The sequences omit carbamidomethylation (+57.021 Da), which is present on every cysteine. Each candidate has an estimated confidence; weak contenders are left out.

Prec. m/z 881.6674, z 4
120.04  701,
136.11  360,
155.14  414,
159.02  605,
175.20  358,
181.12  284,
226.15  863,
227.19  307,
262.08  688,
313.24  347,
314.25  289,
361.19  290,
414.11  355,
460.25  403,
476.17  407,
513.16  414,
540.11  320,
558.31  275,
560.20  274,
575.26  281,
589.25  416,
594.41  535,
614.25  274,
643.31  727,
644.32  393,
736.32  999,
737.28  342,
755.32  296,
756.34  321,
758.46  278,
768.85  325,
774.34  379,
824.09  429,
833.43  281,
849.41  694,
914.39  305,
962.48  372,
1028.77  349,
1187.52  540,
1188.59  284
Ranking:
  NM[+15.9949]PESPEIFEQAM[+15.9949]NNLPGAFSPQLLFLDADR, 90%
Modified residues: oxidation on M2 and oxidation on M13
Mass error: -0.9 ppm
Share of listed intensity explained: 47%
Cleavages seen: 12 of 30
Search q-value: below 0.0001
Observed mass: 3522.640 Da
Order not shown by the fragments: N1-M2, P3-S5, P6-I8, F9-L16, P17-S21, P22-Q23, A29-D30
Ions assigned:
mz,ion
120.04,immonium F
175.20,y1
181.12,y3++
262.08,b2
361.19,y3
476.17,y4
575.26,b5
589.25,y5
594.41,y10++
736.32,y6
737.28,y6 isotope
824.09,y15++
849.41,y7
914.39,b8
962.48,y8
1187.52,y10
1188.59,y10 isotope

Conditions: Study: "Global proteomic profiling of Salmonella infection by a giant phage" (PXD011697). Sampled organism(s): Salmonella phage SPN3US. Experimental condition: material: cells; medium: M9CA medium with glucose. Proteolysis was carried out with trypsin. Instrument of acquisition: Orbitrap Fusion Lumos. Fragments were measured at unit resolution, so match them within 0.5 m/z.